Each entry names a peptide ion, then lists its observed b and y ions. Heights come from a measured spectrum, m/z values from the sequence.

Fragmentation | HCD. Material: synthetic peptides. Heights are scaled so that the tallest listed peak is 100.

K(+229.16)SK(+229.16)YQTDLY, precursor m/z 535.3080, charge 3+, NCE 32
655.38 (100) (b7 2+)
547.34 (18) (b5 2+)
401.78 (17) (b3 2+)
483.31 (15) (b4 2+)
182.08 (13) (y1)
711.92 (13) (b8 2+)
597.87 (6) (b6 2+)
295.17 (4) (y2)
445.30 (3) (b2)

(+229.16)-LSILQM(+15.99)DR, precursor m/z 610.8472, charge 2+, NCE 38
175.12 (100) (y1)
543.37 (44) (b3)
343.25 (33) (b1)
656.45 (32) (b4)
430.29 (29) (b2)
784.51 (16) (b5)
290.15 (12) (y2)
878.44 (3) (y7)
1046.58 (2) (b7)
565.24 (1) (y4)
678.32 (1) (y5)

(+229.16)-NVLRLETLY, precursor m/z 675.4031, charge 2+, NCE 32
584.87 (100) (b8 2+)
477.80 (60) (b6 2+)
528.32 (51) (b7 2+)
356.74 (22) (b4 2+)
344.21 (21) (b1)
443.28 (20) (b2)
182.08 (17) (y1)
556.37 (16) (b3)
295.17 (15) (y2)
1006.59 (14) (y8)
907.52 (13) (y7)
1055.64 (8) (b7)
954.59 (7) (b6)
1168.73 (6) (b8)
413.28 (5) (b5 2+)
794.44 (5) (y6)
712.47 (3) (b4)
396.21 (2) (y3)
825.55 (1) (b5)

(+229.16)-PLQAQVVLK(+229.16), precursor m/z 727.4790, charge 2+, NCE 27
376.28 (100) (y1)
568.37 (81) (b3)
489.36 (74) (y2)
588.43 (68) (y3)
440.31 (64) (b2)
886.59 (54) (y6)
767.46 (47) (b5)
866.53 (47) (b6)
965.60 (45) (b7)
639.40 (42) (b4)
687.50 (38) (y4)
815.56 (35) (y5)
1078.68 (35) (b8)
1014.65 (26) (y7)
1127.73 (6) (y8)

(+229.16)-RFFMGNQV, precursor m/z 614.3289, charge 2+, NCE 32
555.79 (100) (b7 2+)
491.76 (49) (b6 2+)
982.51 (29) (b6)
406.23 (17) (b4 2+)
386.27 (13) (b1)
434.74 (10) (b5 2+)
868.47 (10) (b5)
246.14 (9) (y2)
680.41 (6) (b3)
811.45 (6) (b4)
118.09 (4) (y1)

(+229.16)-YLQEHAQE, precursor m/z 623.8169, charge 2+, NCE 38
763.42 (100) (b4)
450.74 (91) (b5 2+)
634.38 (41) (b3)
506.32 (23) (b2)
486.26 (20) (b6 2+)
393.23 (14) (b1)
900.48 (14) (b5)
550.29 (13) (b7 2+)
484.22 (8) (y4)
276.12 (6) (y2)
971.51 (3) (b6)
148.06 (1) (y1)

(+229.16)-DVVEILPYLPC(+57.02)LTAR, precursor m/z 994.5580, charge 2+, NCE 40
345.20 (100) (b1)
672.38 (88) (b4)
444.27 (57) (b2)
543.33 (36) (b3)
785.46 (32) (b5)
1090.57 (25) (y9)
175.12 (23) (y1)
898.54 (17) (b6)
717.37 (15) (y6)
1203.66 (8) (y10)
246.16 (6) (y2)
347.20 (5) (y3)
460.29 (5) (y4)
1316.74 (5) (y11)
1445.78 (5) (y12)
830.46 (4) (y7)
1544.85 (4) (y13)
993.52 (2) (y8)
1158.66 (2) (b8)
1643.92 (2) (y14)
620.32 (1) (y5)

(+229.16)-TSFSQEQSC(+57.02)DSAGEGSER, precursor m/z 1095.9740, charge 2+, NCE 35
792.35 (100) (y8)
448.22 (43) (y4)
175.12 (38) (y1)
1399.60 (35) (b10)
331.22 (31) (b1)
418.25 (28) (b2)
909.45 (28) (b6)
565.32 (23) (b3)
1037.51 (23) (b7)
780.41 (22) (b5)
652.35 (19) (b4)
1154.44 (18) (y11)
1282.50 (16) (y12)
634.28 (14) (y6)
1626.63 (14) (y15)
1411.54 (12) (y13)
705.32 (9) (y7)
1067.41 (9) (y10)
1124.54 (9) (b8)
1860.73 (9) (y17)
907.38 (8) (y9)
1539.60 (7) (y14)
1557.67 (7) (b12)
1284.57 (6) (b9)
1486.63 (6) (b11)
1773.70 (6) (y16)
1743.73 (5) (b14)
577.26 (4) (y5)
304.16 (3) (y2)
391.19 (3) (y3)

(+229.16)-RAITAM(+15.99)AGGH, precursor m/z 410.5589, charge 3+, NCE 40
156.08 (100) (y1)
371.74 (24) (b5 2+)
213.10 (16) (y2)
445.26 (13) (b6 2+)
341.16 (12) (y4)
270.12 (11) (y3)
336.22 (9) (b4 2+)
742.48 (8) (b5)
193.64 (7) (b1 2+)
229.16 (4) (b2 2+)
509.29 (3) (b8 2+)
285.70 (2) (b3 2+)
386.27 (2) (b1)
457.31 (2) (b2)
480.78 (2) (b7 2+)
671.44 (2) (b4)